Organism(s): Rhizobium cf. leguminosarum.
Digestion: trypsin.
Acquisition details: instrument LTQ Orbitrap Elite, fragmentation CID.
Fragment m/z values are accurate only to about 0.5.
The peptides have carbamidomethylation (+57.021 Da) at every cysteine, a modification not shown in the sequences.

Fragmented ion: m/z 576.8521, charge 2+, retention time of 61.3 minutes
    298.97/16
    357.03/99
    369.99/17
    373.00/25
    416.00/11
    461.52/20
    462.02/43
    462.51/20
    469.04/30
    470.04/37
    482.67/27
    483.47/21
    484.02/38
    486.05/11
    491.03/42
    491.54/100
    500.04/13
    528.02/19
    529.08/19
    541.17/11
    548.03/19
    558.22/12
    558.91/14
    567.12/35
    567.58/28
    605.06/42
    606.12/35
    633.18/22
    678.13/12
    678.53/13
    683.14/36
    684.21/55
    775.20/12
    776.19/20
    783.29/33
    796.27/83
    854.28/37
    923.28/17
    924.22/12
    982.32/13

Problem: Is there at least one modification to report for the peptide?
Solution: No modification to report.

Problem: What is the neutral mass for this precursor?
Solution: 1151.690 Da = 2 × (m/z − 1.00728).

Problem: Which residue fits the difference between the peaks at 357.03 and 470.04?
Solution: The gap equals 113.01 and corresponds to leucine or isoleucine (L/I), which has a residue mass of 113.08.

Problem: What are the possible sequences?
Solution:
  AVQAVDVIPLK | 0.99

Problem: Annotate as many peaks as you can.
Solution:
ion	m/z
y3	357.03
y4	470.04
y6	684.21
y7	783.29
y8	854.28
y9	982.32
y9 2+	491.54
y10 2+	541.17
b3	298.97
b4	369.99
b5	469.04
b7	683.14
b8	796.27
precursor-H2O 2+	567.58

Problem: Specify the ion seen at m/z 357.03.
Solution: The ion at m/z 357.03 is y3, corresponding to the last 3 residues (PLK), charge 1+.

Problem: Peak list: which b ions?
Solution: b3, b4, b5, b7 and b8.

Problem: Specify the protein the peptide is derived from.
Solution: Transglutaminase family protein (HFO42_17075, A0AAJ1EF24, Rhizobium leguminosarum), residues 285 to 295; number of other genes with the same peptide: 22.

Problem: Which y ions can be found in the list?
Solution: y3, y4, y6, y7, y8, y9 and y10.